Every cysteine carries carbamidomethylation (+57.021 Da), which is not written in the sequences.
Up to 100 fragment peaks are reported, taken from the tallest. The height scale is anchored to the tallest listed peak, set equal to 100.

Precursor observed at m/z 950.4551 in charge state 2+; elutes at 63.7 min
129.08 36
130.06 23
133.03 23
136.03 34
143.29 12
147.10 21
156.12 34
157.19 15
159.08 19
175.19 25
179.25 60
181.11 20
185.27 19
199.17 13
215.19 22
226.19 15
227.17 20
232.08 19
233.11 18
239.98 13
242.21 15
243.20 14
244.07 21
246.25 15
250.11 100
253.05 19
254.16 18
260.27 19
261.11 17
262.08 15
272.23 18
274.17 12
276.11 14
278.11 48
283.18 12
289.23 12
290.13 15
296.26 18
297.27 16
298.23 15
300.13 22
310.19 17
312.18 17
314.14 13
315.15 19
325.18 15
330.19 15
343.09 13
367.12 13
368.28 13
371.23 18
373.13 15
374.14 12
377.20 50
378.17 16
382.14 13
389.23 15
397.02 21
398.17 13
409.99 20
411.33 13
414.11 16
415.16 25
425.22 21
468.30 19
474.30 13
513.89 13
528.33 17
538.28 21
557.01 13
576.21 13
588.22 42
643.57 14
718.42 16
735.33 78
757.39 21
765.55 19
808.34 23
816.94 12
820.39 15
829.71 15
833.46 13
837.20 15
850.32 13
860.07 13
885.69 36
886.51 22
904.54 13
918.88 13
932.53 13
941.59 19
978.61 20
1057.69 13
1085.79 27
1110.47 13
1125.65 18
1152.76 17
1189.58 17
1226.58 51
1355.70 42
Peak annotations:
- 175.19: y1
- 232.08: y2
- 588.22: y5
- 735.33: y6
- 850.32: y7
- 978.61: y8
- 1125.65: y9
- 1226.58: y10
- 1355.70: y11
- 159.08: b2
- 272.23: b3
- 414.11: b4-18
- 757.39: b7-18
- 244.07: a3
- 941.59: precursor-18^2
Sequences that fit: {"GTICLETFKDFPQMGR": "99%"}
Modified residues: only the fixed ones | Molecular formula: C83H130N22O25S2 | Monoisotopic mass: 1898.9019 Da | Error: -3.3 ppm | Intensity explained: 20%

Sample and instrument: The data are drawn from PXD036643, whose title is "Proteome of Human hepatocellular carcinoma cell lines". Source species: Homo sapiens. Sample conditions: run type: fraction series; strain: HCCLM3; material: cultured cells; health: hepatocellular carcinoma; medium: DMEM with 10% fetal bovine serum; extract: whole-cell lysate tryptic peptides, high-pH reversed-phase fractionated; fraction: 6. The digestion used trypsin. MS/MS on Q Exactive HF, fragmentation by HCD. Expect fragment mass errors of up to 0.5 m/z.